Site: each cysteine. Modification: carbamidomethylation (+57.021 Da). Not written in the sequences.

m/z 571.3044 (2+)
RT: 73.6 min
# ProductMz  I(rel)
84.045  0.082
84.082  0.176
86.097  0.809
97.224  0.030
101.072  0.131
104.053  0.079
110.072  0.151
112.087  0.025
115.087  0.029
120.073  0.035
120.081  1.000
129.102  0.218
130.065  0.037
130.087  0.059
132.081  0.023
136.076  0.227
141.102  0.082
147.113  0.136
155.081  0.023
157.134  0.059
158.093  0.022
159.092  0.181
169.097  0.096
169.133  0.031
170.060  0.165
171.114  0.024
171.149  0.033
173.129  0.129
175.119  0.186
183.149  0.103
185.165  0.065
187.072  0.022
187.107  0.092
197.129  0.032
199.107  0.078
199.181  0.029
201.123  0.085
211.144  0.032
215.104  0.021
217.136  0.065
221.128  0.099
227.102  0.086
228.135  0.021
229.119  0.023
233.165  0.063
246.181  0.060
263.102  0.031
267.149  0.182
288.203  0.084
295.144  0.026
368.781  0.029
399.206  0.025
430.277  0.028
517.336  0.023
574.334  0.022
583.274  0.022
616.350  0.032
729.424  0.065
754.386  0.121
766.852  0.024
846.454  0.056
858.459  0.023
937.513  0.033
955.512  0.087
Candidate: WPELADALAR 98%
Mods: none
Formula: C52H80N14O15
Monoisotopic mass: 1140.5928 Da
Mass error: +1.3 ppm
Share of listed intensity explained: 26%
Backbone bonds with an ion: 6 of 9
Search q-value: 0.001
Protein: Adventurous gliding motility protein AgmK (agmK, Q1D2V1)
Residues: 1912-1921
Protein's organism: Myxococcus xanthus
Measured neutral mass: 1140.594 Da
Annotated peaks: 84.045 imm. E-H2O | 86.097 imm. L/I | 112.087 imm. R-NH3 | 158.093 y1-NH3 | 159.092 imm. W | 175.119 y1 | 430.277 y4 | 616.350 y6 | 729.424 y7 | 858.459 y8 | 937.513 y9-H2O | 955.512 y9

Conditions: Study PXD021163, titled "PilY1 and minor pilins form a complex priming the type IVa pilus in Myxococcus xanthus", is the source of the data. The specimen is from Myxococcus xanthus DK 1622. Experimental condition: strain: DK1622 derivative. The protease here was trypsin. The instrument in this experiment was Q Exactive.